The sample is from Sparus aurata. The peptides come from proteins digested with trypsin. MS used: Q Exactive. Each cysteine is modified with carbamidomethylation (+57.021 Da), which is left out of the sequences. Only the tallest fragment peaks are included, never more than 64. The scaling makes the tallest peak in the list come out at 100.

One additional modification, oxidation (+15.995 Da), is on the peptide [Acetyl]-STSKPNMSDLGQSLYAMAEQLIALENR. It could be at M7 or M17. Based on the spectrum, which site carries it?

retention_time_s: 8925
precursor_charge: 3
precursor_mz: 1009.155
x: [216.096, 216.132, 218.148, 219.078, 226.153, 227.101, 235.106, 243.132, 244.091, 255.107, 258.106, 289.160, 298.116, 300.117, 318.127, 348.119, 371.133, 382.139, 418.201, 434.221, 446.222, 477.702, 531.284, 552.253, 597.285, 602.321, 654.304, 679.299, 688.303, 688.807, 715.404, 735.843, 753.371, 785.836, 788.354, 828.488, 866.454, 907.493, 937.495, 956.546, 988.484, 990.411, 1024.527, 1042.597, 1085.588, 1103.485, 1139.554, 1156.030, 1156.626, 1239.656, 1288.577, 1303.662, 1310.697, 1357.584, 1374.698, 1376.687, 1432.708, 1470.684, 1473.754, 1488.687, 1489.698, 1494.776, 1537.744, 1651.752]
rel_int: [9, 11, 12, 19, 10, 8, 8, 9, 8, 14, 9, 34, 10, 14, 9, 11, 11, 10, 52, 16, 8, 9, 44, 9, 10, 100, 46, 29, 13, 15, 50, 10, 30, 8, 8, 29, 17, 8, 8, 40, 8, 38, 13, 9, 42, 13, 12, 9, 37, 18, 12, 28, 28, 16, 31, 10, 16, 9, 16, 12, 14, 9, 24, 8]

Result: site M17, [Acetyl]-STSKPNMSDLGQSLYAM[Oxidation]AEQLIALENR. M17 accounts for b(9) at 990.411, y(11) at 1303.662 and y(12) at 1374.698, which M7 cannot do.

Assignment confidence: confident, 99%
Marked peaks: [(216.10, "int. QS"), (216.13, "int. SK"), (219.08, "int. MS"), (226.15, "int. KP"), (235.11, "int. YA"), (243.13, "int. LE"), (244.09, "int. EN"), (258.11, "int. EQ"), (289.16, "y(2)"), (300.12, "b(3)-H2O"), (318.13, "b(3)"), (348.12, "int. M[Oxidation]AE"), (382.14, "int. YAM[Oxidation]"), (418.20, "y(3)"), (446.22, "b(4)"), (531.28, "y(4)"), (552.25, "b(10)++"), (602.32, "y(5)"), (679.30, "b(13)-H2O++"), (688.30, "b(13)++"), (688.81, "b(13)++ M+1"), (715.40, "y(6)"), (735.84, "b(14)-H2O++"), (788.35, "b(7)"), (828.49, "y(7)"), (956.55, "y(8)"), (990.41, "b(9)"), (1085.59, "y(9)"), (1156.03, "b(21)++"), (1156.63, "y(10)"), (1239.66, "y(11)-CH4SO"), (1288.58, "b(12)"), (1303.66, "y(11)"), (1310.70, "y(12)-CH4SO"), (1357.58, "b(13)-H2O"), (1374.70, "y(12)"), (1470.68, "b(14)-H2O"), (1473.75, "y(13)-CH4SO"), (1488.69, "b(14)"), (1489.70, "b(14) M+1"), (1537.74, "y(13)"), (1651.75, "b(15)")]